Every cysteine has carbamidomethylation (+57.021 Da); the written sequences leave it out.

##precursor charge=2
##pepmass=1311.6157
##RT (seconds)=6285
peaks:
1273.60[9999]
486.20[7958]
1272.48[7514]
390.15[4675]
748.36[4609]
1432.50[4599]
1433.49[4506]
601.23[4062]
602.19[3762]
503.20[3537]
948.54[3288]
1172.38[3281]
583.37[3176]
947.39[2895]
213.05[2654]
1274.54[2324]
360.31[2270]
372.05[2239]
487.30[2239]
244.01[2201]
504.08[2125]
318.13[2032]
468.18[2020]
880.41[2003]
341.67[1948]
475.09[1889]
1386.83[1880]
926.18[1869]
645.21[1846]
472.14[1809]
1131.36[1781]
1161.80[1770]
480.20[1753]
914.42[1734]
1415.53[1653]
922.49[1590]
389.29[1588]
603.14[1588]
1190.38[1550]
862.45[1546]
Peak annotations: {"318.13": "y3", "389.29": "y4", "486.20": "y5", "601.23": "y6", "748.36": "y7", "948.54": "y9", "1272.48": "y12", "1432.50": "y13", "390.15": "b3", "503.20": "b4", "244.01": "y2-NH3", "468.18": "y5-H2O", "1415.53": "y13-NH3", "1172.38": "b10-H2O", "372.05": "b3-H2O or y4-NH3", "1190.38": "b10 or y21 2+", "487.30": "y5 M+1", "1433.49": "y13 M+1"}
Sequences that fit:
1. IEM[Oxidation]LVDEGTWCPLNSLFDPAGNK (prob. 0.99)
Modified residues: oxidation on M3; Theoretical neutral mass: 2621.2142 Da; Explained intensity: 54%; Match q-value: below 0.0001; Protein: Glutaconyl-CoA decarboxylase subunit alpha (gcdA, D6GTN3); Protein positions: 67-89; Organism: Filifactor alocis; Observed mass: 2621.217 Da

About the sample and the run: The specimen is from Filifactor alocis. Proteins were cut into peptides with trypsin. Spectra were recorded on Orbitrap Fusion using HCD fragmentation. Fragment tolerance: 0.5 m/z.